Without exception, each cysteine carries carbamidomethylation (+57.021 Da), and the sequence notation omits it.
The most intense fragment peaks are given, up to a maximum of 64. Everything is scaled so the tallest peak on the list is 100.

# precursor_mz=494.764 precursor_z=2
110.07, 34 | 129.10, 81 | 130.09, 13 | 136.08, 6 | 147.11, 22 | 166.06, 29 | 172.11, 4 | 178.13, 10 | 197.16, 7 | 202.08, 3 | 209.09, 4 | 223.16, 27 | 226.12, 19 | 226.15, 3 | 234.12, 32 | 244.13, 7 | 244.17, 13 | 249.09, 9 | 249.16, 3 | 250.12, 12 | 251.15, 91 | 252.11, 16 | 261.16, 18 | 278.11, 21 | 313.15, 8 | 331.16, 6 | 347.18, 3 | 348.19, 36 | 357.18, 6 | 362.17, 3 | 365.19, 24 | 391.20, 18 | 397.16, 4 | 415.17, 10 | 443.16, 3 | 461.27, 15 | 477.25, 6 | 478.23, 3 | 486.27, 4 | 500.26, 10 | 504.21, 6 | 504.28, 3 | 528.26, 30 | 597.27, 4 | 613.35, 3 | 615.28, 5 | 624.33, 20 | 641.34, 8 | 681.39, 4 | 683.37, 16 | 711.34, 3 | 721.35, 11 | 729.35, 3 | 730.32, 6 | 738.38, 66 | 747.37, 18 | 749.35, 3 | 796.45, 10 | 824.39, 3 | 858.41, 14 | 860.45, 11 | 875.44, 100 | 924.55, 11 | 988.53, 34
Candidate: HNYLSQVK
Probability correct: 95%
Modifications: none | Chemical formula: C44H69N13O13 | Backbone bonds with an ion: 5 of 7 | Neutral mass: 987.513 Da | Order taken from the database: H1-N2, Q6-V7
Fragment annotation: 147.11 (y1), 461.27 (y4), 252.11 (b2), 415.17 (b3), 528.26 (b4), 615.28 (b5), 129.10 (y1-H2O), 130.09 (y1-NH3), 397.16 (b3-H2O), 597.27 (b5-H2O), 500.26 (a4), 110.07 (imm. H), 136.08 (imm. Y)

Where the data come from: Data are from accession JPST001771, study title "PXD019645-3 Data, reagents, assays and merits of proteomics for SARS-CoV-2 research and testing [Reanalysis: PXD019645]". The sample: material: cells. Protease used: trypsin. MS/MS acquired on Orbitrap Fusion Lumos.